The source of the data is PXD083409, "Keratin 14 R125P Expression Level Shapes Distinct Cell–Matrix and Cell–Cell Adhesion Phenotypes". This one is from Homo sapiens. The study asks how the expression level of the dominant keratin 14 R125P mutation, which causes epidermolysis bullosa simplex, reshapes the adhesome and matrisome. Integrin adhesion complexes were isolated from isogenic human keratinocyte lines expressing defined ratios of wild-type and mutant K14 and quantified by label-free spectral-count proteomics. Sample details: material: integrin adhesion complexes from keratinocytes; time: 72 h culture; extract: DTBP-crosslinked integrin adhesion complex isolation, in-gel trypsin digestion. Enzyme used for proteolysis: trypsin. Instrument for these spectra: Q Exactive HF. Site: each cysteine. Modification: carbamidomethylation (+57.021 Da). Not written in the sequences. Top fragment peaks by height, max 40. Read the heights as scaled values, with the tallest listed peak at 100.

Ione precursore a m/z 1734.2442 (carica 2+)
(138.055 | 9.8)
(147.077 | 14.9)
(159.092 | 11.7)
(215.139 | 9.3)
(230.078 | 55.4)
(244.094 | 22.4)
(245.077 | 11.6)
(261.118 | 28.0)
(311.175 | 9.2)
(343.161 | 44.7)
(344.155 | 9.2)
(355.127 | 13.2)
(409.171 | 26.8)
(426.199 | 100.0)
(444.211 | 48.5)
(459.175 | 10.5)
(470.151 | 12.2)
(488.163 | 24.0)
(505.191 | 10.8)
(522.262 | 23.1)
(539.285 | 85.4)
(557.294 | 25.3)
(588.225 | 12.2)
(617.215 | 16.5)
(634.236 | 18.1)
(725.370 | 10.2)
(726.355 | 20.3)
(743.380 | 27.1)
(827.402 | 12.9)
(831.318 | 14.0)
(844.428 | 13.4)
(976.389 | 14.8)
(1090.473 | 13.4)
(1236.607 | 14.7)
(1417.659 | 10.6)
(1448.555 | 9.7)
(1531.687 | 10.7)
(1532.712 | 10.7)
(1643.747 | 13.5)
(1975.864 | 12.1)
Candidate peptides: {"DNLTLWTSDM[Oxidation]QGDGEEQNKEALQDVEDENQ": "90%"}
Formula: C140H215N39O62S
Monoisotopic mass: 3466.4590 Da
Matched intensity: 76%
Measured neutral mass: 3466.474 Da
Residues the ladder does not order: D1-N2, S8-Q17, K19-L22, Q23-V25, D27-E28
Annotation:
ion	m/z
y1	147.077
imm. W	159.092
LT internal	215.139
b2	230.078
y2-NH3	244.094
ED internal	245.077
y2	261.118
b3	343.161
b4-H2O	426.199
b4	444.211
DVED internal	459.175
y4-NH3	488.163
y4	505.191
b5-H2O	539.285
b5	557.294
y5-NH3	617.215
y5	634.236
b6-H2O	725.370
b6-NH3	726.355
b6	743.380
b7-NH3	827.402
b7	844.428
y8	976.389
y12	1417.659
y13	1531.687